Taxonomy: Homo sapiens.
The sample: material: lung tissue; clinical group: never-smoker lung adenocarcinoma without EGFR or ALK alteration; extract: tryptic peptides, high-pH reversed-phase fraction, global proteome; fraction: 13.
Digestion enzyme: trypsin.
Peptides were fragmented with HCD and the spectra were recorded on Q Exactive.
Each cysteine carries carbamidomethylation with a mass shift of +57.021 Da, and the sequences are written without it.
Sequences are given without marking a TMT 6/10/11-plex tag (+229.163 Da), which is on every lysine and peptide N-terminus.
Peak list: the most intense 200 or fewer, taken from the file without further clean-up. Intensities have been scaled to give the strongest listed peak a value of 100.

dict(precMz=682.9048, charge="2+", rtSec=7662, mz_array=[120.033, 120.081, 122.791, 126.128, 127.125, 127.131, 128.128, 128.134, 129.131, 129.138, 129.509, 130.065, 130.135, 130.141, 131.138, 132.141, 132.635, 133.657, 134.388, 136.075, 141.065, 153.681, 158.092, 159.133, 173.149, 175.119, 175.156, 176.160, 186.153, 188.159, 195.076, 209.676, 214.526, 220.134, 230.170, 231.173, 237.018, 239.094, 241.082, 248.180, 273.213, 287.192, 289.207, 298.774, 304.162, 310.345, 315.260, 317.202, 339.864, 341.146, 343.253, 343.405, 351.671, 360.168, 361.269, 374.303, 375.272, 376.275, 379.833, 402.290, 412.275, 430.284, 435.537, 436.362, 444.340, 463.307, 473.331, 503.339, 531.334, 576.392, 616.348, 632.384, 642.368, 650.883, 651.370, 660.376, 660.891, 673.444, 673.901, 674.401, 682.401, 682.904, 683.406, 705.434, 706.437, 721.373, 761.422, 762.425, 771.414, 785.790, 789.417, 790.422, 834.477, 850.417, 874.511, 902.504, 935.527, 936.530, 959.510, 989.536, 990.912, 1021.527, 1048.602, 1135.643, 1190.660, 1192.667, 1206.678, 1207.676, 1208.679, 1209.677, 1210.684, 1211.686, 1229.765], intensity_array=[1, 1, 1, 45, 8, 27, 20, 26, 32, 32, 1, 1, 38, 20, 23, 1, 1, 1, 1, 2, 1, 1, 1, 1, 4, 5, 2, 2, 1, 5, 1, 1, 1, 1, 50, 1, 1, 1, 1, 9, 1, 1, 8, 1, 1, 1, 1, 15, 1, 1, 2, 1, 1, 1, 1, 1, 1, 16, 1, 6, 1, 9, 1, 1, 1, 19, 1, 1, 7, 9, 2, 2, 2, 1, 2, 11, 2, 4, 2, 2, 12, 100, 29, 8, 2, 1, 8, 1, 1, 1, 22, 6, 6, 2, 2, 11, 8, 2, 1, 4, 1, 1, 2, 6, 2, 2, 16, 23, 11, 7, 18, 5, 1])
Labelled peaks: 376.275 -> y1, 463.307 -> y2, 576.392 -> y3, 705.434 -> y4, 834.477 -> y5, 935.527 -> y6, 1048.602 -> y7, 317.202 -> b1, 430.284 -> b2, 531.334 -> b3, 660.376 -> b4, 789.417 -> b5, 902.504 -> b6, 989.536 -> b7, 412.275 -> b2-H2O, 642.368 -> b4-H2O, 771.414 -> b5-H2O, 289.207 -> a1, 402.290 -> a2, 503.339 -> a3, 632.384 -> a4, 761.422 -> a5, 874.511 -> a6, 673.901 -> p-H2O^2, 682.904 -> p^2, 230.170 -> cleaved tag, 126.128 -> tag reporter, 127.125 -> tag reporter, 127.131 -> tag reporter, 128.128 -> tag reporter, 128.134 -> tag reporter, 129.131 -> tag reporter, 129.138 -> tag reporter, 130.135 -> tag reporter, 130.141 -> tag reporter, 131.138 -> tag reporter, 132.141 -> tag reporter isotope, 231.173 -> cleaved tag isotope, 674.401 -> p-H2O^2 isotope, 683.406 -> p^2 isotope, 706.437 -> y4 isotope, 762.425 -> a5 isotope, 790.422 -> b5 isotope, 936.530 -> y6 isotope
Possible sequences:
1. SLTEELSK (70%)
2. SLTELESK (5%)